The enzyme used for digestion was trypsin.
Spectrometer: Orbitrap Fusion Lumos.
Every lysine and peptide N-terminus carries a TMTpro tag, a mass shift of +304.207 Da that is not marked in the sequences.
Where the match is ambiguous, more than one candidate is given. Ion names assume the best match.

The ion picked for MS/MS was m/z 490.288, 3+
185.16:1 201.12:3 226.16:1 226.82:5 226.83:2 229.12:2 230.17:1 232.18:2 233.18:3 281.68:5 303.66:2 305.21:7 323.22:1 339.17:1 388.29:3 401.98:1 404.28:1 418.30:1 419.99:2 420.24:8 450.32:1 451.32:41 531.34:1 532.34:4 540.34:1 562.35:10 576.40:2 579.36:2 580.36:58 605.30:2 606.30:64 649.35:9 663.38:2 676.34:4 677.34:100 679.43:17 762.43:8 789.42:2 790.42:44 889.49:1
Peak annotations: [(451.32, "y1"), (226.16, "y1^2"), (580.36, "y2"), (679.43, "y3"), (420.24, "b1"), (606.30, "b3"), (677.34, "b4"), (790.42, "b5"), (889.49, "b6"), (562.35, "y2-H2O"), (281.68, "y2-H2O^2"), (649.35, "a4"), (762.43, "a5"), (201.12, "VE-CO internal"), (229.12, "VE internal"), (305.21, "whole tag")]
Match: DADALVEK
Probability: 0.99
Mods: only the fixed ones | Chemical formula: C52[13C]14H111N11[15N]4O21 | Theoretical neutral mass: 1467.8430 Da | Cleavages seen: 6 of 7 | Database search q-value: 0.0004